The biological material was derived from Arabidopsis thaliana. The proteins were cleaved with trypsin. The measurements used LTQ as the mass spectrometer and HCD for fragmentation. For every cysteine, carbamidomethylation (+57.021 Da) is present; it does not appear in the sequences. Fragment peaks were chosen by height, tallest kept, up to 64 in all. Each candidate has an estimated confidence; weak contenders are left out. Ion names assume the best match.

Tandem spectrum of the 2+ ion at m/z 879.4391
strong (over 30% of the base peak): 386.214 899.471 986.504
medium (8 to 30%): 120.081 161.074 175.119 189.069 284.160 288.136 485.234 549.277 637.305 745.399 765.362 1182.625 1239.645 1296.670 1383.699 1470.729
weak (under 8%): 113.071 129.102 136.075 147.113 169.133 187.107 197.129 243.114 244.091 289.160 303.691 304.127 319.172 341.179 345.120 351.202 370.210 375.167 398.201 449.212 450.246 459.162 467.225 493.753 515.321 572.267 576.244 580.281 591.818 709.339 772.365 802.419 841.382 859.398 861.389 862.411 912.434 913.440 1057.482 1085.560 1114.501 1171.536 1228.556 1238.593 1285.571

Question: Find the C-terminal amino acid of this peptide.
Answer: The residue is arginine (R).

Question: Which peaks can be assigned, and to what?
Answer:
ion	m/z
y1+	175.119
y3+	289.160
y4+	386.214
y5+	549.277
y7+	745.399
y8+	802.419
y9+	899.471
y10+	986.504
y10++	493.753
y12+	1182.625
y12++	591.818
y13+	1239.645
y14+	1296.670
y15+	1383.699
y16+	1470.729
b2+	189.069
b3+	288.136
b4+	375.167
b7+	576.244
b9+	772.365
b10+	859.398
b10-H2O+	841.382
a2+	161.074
PV-CO internal	169.133
VS internal	187.107
PV internal	197.129
PVS internal	284.160
GPVS internal	341.179
PGPV internal	351.202
Imm-Y	136.075

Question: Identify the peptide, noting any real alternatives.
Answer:
1. GMVSSGGPVSPGPVYPGGR	secure, 99%

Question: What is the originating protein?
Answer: Eukaryotic translation initiation factor isoform 4G-1 (EIF(ISO)4G1, Q93ZT6), residues 478 to 496; it is shared, with other genes numbering 1.

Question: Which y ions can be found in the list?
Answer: y1, y3, y4, y5, y7, y8, y9, y10, y12, y13, y14, y15 and y16.

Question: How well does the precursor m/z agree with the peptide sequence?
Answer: Error +4.0 ppm vs. calculated m/z 879.4356.

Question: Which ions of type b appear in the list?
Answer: b2, b3, b4, b7, b9 and b10.